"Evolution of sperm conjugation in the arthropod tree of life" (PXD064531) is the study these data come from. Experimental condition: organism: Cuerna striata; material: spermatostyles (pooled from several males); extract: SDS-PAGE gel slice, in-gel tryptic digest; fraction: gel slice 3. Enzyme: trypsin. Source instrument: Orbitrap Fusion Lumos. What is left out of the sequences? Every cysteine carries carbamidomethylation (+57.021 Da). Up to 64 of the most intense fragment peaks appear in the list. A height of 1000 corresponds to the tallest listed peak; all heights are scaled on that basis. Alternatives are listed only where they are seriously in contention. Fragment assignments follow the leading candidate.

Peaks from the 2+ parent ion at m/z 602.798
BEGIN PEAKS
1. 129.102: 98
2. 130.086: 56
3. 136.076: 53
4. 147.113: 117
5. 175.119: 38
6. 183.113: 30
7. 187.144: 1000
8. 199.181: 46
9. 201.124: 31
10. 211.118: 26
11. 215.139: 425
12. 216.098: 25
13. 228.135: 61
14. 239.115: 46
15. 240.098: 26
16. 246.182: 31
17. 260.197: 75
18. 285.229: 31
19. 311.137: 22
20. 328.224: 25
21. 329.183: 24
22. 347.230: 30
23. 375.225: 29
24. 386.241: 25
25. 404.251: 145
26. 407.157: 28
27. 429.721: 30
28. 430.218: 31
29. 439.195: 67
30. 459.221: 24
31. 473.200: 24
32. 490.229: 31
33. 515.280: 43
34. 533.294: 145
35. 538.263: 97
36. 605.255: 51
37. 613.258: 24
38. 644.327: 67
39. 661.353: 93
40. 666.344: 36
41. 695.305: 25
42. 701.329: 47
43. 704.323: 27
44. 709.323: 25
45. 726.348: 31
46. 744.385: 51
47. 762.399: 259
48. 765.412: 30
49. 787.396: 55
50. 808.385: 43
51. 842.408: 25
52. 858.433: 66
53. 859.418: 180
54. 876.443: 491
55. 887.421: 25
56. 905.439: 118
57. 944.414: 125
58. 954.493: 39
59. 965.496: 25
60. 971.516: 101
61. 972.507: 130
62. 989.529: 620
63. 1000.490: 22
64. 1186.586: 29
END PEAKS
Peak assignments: 147.113 y1 +K, 260.197 y2 +L, 375.225 y3 +D, 666.344 y5 +YQ, 765.412 y6 +V, 965.496 y8 +AE, 240.098 b2 +[-17.0265]-QQ, 311.137 b3 +A, 129.102 y1-H2O, 130.086 y1-NH3, 876.443 y7-H2O, 136.076 Imm-Y
Assignment: [-17.0265]-QQAEVYQDLK (0.99)
Modified residues: cyclisation to pyroglutamate on the N-terminus
Calculated mass: 1203.5772 Da
Explained intensity: 18%
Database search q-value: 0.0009
Measured neutral mass: 1203.581 Da
Stretches of unproven order: Q1-Q2, Y6-Q7
Probably mixed in: TLLNTQEGTVK/2 at m/z 602.33, with 215.139 b2, 246.182 y2, 328.224 b3, 347.230 y3, 404.251 y4, 533.294 y5, 661.353 y6, 762.399 y7, 989.529 y9